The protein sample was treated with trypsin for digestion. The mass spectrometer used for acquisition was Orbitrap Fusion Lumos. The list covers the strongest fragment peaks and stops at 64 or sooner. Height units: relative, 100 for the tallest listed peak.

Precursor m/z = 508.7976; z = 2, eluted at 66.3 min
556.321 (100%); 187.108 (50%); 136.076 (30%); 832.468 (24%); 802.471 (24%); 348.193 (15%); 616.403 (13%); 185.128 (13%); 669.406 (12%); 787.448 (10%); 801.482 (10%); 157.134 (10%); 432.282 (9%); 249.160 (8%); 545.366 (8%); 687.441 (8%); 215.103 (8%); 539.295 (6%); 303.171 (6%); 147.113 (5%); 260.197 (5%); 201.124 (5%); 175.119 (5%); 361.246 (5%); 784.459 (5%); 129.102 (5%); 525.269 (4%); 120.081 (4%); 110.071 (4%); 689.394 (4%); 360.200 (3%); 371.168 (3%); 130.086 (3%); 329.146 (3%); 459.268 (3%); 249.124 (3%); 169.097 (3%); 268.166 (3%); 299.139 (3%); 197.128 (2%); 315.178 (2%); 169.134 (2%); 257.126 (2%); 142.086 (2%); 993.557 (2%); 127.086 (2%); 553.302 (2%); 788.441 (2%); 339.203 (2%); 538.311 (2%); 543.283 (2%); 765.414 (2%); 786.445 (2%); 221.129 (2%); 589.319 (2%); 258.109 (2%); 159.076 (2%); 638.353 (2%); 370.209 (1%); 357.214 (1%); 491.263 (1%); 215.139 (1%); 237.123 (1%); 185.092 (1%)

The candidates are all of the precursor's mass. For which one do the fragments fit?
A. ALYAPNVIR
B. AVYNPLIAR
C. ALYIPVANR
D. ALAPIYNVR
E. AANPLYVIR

C, which is ALYIPVANR.

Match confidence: very strong, 99%
Assignments:
136.076  imm Y
157.134  a2
169.134  internal PV-CO
175.119  y1
185.128  b2
197.128  internal PV
268.166  internal PVA
348.193  b3
360.200  y3
459.268  y4
539.295  y5-NH3
556.321  y5
669.406  y6
832.468  y7